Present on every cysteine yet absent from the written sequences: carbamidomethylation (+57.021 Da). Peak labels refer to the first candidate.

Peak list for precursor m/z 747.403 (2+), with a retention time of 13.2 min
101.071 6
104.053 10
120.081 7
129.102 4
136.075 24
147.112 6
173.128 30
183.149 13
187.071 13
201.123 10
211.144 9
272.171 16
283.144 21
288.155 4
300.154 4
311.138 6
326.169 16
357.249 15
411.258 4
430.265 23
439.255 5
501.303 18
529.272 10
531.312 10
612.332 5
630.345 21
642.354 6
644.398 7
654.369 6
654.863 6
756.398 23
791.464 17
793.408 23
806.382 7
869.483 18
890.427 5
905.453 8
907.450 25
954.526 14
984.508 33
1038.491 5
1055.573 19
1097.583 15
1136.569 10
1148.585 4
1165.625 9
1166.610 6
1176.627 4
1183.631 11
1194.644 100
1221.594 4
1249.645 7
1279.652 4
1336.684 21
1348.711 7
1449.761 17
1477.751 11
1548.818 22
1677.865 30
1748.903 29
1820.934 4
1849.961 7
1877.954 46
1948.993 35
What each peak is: 272.171 is y2; 529.272 is y4; 642.354 is y5; 756.398 is y6; 869.483 is y7; 984.508 is y8; 1097.583 is y9; 1194.644 is y10; 654.369 is y11^2+; 187.071 is b2; 300.154 is b3; 1176.627 is y10-H2O; 326.169 is int PLD; 439.255 is int LPLD; 101.071 is imm(Q)
Best hit: GELPLDINIQEPR
Estimated confidence: near certain
Other contenders: none
PTMs: none; Bonds covered: 9 of 12; Order not shown by the fragments: G1-E2, Q10-E11, P12-R13

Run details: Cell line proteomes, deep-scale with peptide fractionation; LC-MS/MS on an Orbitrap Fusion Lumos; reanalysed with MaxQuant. Protein cleavage by trypsin. The experiment used Orbitrap Fusion Lumos as its mass spectrometer.